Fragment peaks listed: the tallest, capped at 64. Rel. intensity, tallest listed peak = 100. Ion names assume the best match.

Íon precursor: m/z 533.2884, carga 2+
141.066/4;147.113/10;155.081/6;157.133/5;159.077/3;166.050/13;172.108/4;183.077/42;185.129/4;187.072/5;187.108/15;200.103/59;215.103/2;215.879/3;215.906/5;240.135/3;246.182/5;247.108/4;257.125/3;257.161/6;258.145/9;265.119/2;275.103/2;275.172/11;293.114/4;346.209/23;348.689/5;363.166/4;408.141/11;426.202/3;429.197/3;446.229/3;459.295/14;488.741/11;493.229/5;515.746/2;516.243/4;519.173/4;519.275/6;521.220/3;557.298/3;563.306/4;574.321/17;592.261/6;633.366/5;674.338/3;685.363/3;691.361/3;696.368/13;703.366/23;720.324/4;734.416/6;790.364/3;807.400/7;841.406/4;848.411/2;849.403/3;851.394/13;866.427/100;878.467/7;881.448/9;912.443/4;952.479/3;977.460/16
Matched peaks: y6 696.368, y6^2 348.689, y9 881.448, y10 952.479, b2 185.129, y8-NH3 807.400, a2 157.133
Proposed peptides:
#1 LAGGAPETPPR, fairly confident
PTMs: none
Elemental formula: C46H76N14O15
Explained intensity: 8%
Backbone bonds with an ion: 3 of 10
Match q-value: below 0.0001

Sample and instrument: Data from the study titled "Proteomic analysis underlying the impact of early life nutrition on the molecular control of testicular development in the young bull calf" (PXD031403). Sample: Bos taurus. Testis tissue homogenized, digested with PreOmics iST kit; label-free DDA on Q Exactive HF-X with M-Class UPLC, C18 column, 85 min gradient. Experimental condition: material: testes parenchyma. The proteins underwent trypsin digestion. Peptides were fragmented with HCD.